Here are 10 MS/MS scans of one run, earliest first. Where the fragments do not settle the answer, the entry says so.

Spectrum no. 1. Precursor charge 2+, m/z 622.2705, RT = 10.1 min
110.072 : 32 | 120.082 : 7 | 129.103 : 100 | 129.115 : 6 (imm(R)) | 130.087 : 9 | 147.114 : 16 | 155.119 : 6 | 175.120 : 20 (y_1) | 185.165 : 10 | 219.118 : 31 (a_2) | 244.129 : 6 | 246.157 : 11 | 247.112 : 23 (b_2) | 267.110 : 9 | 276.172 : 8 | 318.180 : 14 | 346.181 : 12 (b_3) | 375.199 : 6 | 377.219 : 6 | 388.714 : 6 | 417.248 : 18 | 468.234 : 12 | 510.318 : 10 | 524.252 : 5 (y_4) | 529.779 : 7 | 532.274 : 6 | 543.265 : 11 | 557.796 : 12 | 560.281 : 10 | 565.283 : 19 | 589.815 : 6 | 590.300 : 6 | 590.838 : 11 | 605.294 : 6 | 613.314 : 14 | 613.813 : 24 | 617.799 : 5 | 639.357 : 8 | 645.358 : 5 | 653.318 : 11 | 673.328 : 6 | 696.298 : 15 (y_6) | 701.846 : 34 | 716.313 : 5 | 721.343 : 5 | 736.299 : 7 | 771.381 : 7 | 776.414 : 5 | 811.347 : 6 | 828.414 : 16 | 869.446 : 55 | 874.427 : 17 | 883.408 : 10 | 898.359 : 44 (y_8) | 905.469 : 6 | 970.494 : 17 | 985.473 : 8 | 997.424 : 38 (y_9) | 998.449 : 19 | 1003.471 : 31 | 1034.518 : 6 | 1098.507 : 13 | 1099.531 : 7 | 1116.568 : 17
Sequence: M(ox)VVSDGDYEGR - very high
Cleavages seen: 5 of 10; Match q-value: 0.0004; Protein's organism: Acididesulfobacillus acetoxydans; Measured neutral mass: 1242.526 Da; Order not shown by the fragments: M1-V2, S4-D5, G6-D7, Y8-G10
Another precursor seems to contribute: VLKDHEPEHPAAEEEHEHVVR (4+), giving 510.318 y_4; 639.357 y_5; 776.414 y_6; 905.469 y_7

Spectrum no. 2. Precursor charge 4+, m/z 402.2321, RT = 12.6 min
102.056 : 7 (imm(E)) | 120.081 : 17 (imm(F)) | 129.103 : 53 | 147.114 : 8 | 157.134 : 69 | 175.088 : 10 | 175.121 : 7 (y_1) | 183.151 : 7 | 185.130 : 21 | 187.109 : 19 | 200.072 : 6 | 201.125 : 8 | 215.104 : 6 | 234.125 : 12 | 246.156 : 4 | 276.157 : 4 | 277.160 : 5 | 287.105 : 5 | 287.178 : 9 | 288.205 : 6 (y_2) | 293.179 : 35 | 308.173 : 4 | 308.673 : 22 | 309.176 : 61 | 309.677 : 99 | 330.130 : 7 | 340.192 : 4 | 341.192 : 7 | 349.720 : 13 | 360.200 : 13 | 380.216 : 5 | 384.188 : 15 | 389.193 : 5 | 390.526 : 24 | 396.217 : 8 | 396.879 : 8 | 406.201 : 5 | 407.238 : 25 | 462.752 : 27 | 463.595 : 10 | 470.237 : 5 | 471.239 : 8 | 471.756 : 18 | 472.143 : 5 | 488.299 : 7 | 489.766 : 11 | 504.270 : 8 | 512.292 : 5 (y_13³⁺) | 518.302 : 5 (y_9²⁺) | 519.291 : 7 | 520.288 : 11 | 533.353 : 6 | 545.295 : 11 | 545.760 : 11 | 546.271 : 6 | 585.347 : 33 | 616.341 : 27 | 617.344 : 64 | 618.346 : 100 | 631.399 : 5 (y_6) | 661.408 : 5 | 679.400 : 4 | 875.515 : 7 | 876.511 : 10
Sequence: AKEELEKFGTGKLR - high
Cleavages seen: 5 of 13; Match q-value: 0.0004; Protein's organism: Acididesulfobacillus acetoxydans; Measured neutral mass: 1604.899 Da; Order not shown by the fragments: K2-L5, E6-F8, G9-K12

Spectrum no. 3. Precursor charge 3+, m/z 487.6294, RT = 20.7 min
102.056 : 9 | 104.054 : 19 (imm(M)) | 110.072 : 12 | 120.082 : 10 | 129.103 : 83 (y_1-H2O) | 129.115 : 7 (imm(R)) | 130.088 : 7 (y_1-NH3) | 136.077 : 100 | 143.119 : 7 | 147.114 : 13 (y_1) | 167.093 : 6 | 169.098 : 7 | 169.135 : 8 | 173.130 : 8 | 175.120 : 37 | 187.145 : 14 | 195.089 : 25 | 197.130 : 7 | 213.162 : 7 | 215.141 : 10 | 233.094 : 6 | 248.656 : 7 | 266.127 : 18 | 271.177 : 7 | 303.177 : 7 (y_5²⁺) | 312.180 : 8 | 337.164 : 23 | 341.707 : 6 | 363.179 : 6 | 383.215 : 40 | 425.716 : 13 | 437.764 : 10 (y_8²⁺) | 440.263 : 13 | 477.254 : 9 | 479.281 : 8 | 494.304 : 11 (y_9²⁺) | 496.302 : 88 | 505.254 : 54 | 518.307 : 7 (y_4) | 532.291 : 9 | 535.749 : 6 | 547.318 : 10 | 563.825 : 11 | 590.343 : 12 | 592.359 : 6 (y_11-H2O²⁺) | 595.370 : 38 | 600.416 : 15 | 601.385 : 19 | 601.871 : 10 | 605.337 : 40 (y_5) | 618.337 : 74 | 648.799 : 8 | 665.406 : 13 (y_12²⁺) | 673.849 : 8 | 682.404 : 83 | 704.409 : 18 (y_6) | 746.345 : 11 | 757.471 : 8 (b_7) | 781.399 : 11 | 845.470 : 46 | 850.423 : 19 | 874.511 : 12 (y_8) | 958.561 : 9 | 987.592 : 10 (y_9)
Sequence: MKTILGLVSSQRK - high
Cleavages seen: 7 of 12; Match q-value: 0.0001; Protein's organism: Acididesulfobacillus acetoxydans; Measured neutral mass: 1459.866 Da; Order not shown by the fragments: K2-I4, G6-L7, S10-R12
Another precursor seems to contribute: GHAAPALYSVLAHR (3+), giving 175.120 y_1; 195.089 b_2; 266.127 b_3; 312.180 y_2; 337.164 b_4; 383.215 y_3; 496.302 y_4; 505.254 b_6; 595.370 y_5; 618.337 b_7; 682.404 y_6; 781.399 b_8; 845.470 y_7

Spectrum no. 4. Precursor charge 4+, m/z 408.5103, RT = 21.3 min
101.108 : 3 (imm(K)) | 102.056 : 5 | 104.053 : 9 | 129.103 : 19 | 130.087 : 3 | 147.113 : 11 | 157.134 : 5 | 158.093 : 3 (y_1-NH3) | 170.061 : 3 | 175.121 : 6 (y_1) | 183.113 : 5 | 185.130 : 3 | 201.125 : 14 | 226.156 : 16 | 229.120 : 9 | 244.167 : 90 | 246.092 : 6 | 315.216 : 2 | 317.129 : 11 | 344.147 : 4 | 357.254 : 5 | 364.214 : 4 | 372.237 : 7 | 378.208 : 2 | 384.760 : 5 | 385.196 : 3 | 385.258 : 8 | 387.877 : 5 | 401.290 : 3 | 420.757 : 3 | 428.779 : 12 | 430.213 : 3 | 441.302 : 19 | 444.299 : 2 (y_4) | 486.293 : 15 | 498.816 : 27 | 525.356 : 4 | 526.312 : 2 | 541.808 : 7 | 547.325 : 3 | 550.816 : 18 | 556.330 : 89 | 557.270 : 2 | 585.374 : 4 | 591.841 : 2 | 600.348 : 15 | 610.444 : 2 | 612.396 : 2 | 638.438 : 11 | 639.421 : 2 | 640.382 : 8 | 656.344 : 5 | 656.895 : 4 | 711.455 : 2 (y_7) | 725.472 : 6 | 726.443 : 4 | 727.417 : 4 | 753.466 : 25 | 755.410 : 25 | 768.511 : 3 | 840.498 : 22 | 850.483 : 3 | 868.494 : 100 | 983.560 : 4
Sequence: VKVSVHAAKPGIVIGR - low
Measured neutral mass: 1630.012 Da

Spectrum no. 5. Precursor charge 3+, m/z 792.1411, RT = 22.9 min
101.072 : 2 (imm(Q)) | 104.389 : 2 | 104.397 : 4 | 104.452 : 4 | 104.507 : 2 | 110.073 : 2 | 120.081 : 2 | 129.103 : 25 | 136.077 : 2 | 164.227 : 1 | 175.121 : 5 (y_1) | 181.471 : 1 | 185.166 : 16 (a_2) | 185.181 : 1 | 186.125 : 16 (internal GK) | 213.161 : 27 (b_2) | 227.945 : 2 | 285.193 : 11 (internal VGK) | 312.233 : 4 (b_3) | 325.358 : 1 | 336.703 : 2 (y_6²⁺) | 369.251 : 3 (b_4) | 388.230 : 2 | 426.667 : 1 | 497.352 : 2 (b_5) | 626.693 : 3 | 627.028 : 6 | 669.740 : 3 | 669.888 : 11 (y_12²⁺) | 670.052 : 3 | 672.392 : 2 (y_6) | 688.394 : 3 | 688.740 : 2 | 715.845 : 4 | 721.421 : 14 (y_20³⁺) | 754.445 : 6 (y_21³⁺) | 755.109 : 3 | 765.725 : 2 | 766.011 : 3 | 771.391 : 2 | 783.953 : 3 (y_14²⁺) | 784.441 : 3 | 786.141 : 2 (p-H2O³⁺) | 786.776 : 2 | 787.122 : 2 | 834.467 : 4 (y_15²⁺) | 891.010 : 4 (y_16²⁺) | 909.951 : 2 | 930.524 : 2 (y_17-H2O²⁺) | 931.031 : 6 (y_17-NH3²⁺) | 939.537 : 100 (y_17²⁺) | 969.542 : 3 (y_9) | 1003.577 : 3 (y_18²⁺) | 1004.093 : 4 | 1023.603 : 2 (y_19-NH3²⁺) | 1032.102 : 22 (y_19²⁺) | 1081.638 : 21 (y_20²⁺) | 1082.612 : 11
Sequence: LVVGKPLTLDQLKAPEGVANRR - high
Cleavages seen: 12 of 21; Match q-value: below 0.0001; Protein's organism: Acididesulfobacillus acetoxydans; Measured neutral mass: 2373.401 Da; Order not shown by the fragments: L9-D10, Q11-K13, A14-E16, G17-R21

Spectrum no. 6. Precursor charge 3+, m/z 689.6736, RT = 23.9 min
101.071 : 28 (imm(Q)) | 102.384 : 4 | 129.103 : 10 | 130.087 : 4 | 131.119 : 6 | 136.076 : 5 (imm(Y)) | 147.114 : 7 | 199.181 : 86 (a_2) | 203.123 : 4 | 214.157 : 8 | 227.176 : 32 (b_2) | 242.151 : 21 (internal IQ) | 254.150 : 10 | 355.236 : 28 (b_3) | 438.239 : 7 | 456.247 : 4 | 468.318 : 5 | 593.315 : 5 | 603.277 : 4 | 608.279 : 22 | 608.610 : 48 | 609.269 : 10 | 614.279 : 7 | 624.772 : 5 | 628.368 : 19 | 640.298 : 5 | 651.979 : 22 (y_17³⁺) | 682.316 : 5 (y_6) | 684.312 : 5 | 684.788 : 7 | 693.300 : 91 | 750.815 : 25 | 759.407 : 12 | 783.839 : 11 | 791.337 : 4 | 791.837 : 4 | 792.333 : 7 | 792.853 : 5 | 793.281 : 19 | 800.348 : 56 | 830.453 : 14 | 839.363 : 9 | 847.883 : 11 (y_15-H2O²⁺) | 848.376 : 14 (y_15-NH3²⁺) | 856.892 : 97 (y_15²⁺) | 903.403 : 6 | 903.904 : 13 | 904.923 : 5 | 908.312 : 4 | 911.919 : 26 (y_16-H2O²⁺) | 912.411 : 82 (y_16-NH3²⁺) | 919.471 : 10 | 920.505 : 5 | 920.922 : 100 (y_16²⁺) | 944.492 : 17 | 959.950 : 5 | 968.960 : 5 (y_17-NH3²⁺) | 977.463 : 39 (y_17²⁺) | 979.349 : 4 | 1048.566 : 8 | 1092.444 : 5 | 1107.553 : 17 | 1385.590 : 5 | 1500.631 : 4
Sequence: IIQEARDEGM(ox)LIDATYGR - low
Measured neutral mass: 2065.999 Da

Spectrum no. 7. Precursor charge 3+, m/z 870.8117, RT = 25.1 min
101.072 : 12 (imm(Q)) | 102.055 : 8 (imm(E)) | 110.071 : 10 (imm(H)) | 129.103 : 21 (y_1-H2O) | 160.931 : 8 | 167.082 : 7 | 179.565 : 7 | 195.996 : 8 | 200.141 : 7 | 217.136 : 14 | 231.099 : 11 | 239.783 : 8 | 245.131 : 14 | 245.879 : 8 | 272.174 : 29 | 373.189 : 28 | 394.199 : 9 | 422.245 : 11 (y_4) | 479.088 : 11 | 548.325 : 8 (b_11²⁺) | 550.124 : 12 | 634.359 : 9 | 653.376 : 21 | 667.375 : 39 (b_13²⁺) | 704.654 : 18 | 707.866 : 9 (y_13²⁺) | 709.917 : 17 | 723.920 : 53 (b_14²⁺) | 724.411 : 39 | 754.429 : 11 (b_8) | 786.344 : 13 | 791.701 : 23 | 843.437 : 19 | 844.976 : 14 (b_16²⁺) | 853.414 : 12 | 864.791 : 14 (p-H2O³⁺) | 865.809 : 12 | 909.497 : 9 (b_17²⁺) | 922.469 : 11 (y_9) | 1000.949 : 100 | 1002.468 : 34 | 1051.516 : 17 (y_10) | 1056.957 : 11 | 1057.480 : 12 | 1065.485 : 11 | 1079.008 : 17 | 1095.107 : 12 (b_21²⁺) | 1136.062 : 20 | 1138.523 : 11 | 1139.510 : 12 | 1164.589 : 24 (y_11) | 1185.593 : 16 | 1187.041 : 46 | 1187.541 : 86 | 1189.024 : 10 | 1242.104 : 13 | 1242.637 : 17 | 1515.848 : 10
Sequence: GLRGGQGKVEITHILEEGKGEFAGK - high
Cleavages seen: 9 of 24; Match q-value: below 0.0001; Protein's organism: Acididesulfobacillus acetoxydans; Measured neutral mass: 2609.413 Da; Order not shown by the fragments: G1-K8, V9-I11, G18-E21, F22-K25

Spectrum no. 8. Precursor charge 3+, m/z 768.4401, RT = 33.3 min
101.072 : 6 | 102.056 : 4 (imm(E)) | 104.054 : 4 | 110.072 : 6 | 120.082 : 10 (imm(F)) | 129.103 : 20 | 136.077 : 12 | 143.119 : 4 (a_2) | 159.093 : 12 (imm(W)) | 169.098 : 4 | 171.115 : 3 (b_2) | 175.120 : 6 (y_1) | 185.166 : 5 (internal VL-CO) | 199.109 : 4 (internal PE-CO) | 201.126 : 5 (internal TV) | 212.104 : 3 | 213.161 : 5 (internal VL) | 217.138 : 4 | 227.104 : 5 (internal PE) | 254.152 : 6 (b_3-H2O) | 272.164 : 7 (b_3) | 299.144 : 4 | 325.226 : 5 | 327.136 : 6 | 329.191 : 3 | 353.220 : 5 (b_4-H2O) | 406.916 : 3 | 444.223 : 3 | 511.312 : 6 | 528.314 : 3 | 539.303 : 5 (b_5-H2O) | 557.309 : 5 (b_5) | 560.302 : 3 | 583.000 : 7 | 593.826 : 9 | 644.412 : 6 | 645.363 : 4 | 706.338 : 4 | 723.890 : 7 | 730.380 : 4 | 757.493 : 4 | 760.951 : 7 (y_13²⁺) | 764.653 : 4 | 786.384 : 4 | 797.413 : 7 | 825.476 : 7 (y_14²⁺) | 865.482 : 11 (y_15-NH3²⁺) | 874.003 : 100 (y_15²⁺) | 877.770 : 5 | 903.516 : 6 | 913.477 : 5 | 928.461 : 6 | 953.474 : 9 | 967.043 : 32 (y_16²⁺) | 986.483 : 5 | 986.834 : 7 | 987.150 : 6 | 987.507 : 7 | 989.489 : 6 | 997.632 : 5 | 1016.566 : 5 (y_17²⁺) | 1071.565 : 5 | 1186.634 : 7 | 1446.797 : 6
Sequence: LGTVWPEFTNTVLATKLTRR - high
Cleavages seen: 7 of 19; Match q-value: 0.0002; Protein's organism: Acididesulfobacillus acetoxydans; Measured neutral mass: 2302.298 Da; Order not shown by the fragments: L1-G2, F8-R19

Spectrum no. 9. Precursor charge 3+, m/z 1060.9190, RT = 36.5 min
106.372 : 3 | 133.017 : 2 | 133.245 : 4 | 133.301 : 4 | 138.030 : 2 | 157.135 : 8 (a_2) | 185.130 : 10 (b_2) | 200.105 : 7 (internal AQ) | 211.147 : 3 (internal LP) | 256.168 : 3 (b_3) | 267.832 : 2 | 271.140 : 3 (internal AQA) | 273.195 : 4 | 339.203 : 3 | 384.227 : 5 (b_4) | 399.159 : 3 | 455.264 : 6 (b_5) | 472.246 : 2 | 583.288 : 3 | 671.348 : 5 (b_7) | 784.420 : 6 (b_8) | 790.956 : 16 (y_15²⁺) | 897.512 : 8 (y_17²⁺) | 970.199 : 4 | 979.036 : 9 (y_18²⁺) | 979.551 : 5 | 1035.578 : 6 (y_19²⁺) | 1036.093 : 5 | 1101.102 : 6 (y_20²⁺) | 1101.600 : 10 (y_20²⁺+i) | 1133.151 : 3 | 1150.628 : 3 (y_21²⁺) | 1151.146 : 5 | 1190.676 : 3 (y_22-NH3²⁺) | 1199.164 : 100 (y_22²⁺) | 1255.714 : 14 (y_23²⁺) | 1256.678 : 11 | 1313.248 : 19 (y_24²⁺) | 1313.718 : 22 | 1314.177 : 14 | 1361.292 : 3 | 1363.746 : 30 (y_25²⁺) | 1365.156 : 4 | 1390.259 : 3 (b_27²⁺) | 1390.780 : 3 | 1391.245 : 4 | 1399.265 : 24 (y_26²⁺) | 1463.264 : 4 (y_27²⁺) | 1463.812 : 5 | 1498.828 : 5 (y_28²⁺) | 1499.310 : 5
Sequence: ALAQATDLPVMLYNVPGRTSANLLPATVQR - high
Cleavages seen: 14 of 29; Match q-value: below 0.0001; Protein's organism: Acididesulfobacillus acetoxydans; Measured neutral mass: 3179.735 Da; Order not shown by the fragments: A1-L2, N14-V15, P16-T27, V28-R30

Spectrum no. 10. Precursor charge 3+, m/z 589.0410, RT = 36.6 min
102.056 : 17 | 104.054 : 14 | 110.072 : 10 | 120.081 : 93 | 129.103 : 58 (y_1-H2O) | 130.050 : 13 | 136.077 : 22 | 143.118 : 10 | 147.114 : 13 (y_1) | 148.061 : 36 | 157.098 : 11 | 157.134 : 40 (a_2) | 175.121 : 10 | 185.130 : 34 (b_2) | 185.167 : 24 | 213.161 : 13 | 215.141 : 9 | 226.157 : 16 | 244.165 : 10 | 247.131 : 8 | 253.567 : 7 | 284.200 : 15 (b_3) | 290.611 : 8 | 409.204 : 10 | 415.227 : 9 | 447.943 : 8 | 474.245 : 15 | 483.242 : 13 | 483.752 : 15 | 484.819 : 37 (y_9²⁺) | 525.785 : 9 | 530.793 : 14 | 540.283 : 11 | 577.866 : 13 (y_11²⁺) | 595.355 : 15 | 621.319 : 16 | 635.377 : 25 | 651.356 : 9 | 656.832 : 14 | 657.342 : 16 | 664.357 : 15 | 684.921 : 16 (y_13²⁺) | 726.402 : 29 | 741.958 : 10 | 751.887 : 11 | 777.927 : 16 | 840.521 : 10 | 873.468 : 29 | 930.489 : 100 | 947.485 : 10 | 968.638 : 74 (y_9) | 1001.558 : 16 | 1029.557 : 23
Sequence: ALVLVDSVPVALRTLAK - high
Cleavages seen: 6 of 16; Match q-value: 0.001; Protein's organism: Acididesulfobacillus acetoxydans; Measured neutral mass: 1764.101 Da; Order not shown by the fragments: A1-L2, V5-D6, S7-V8, P9-A16
Another precursor seems to contribute: RPIIDMFGVE (2+), giving 148.061 y_1; 247.131 y_2; 726.402 b_6; 873.468 b_7; 930.489 b_8; 1029.557 b_9

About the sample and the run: Sample species: Acididesulfobacillus acetoxydans. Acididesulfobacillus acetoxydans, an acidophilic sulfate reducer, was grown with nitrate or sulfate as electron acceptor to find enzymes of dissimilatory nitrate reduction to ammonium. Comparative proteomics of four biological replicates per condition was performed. Cells sonicated, proteins reduced, alkylated, captured by protein aggregation capture, trypsin digested, C8 cleanup; nanoLC EASY-nLC1000 C18 50 min gradient, Orbitrap Exploris 480 DDA, MaxQuant LFQ. The sample: strain: DSM 29876; material: cells; medium: anoxic basal medium with glycerol and yeast extract; time: mid-exponential phase; treatment: sulfate as electron acceptor (20 mM sulfate). For digestion, trypsin was used. Tandem mass spectra were obtained on Orbitrap Exploris 480 by means of HCD fragmentation.